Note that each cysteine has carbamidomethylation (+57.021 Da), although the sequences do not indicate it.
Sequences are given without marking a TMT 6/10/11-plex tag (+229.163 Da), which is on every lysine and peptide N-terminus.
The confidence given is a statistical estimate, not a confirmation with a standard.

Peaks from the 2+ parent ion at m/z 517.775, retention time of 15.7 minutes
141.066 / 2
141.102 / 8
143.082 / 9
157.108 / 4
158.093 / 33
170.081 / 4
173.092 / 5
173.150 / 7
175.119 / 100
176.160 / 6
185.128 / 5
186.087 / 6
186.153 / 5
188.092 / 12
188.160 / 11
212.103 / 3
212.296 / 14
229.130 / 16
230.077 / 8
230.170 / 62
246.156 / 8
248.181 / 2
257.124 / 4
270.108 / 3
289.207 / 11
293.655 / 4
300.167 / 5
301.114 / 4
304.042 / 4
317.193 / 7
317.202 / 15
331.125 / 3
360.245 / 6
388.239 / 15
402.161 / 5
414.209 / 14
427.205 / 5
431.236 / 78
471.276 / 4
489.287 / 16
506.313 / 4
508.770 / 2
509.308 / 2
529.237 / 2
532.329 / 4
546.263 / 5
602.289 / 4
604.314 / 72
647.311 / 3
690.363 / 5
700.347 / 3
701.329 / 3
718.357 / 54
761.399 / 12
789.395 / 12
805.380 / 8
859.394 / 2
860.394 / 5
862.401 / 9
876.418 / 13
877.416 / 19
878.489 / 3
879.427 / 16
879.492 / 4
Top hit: SATDNAAR
Posterior probability: 0.99
Runners-up: none in contention
Mods: only the fixed ones | Chemical formula: C38[13C]4H72N13[15N]O16 | Calculated monoisotopic mass: 1033.5355 Da | Share of listed intensity explained: 77% | Protein: NADH dehydrogenase [ubiquinone] iron-sulfur protein 8, mitochondrial (Ndufs8, Q8K3J1) | Observed mass: 1033.535 Da | Residues whose order the peaks leave open: none
Ions assigned: 143.082: int(AA), 157.108: y1-H2O, 158.093: y1-NH3, 173.092: int(AT), 175.119: y1, 186.087: int(NA), 229.130: y2-NH3, 230.077: int(DN), 230.170: tag ion, 246.156: y2, 257.124: int(NAA), 289.207: a1, 300.167: y3-NH3, 301.114: int(DNA), 317.193: y3, 317.202: b1, 331.125: int(TDN), 360.245: a2, 388.239: b2, 402.161: int(ATDN), 414.209: y4-NH3, 431.236: y4, 471.276: b3-H2O, 489.287: b3, 508.770: p-H2O^2, 529.237: y5-NH3, 546.263: y5, 604.314: b4, 647.311: y6, 690.363: a5, 700.347: b5-H2O, 701.329: b5-NH3, 718.357: b5, 761.399: a6, 789.395: b6

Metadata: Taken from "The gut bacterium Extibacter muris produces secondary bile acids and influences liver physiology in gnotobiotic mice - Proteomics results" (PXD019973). Sample source (organism): Mus musculus. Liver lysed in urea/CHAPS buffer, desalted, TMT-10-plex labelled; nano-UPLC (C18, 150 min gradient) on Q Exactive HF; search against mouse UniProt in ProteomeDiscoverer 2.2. The sample: material: liver. Enzymatic digestion was performed using trypsin. The data come from Q Exactive HF.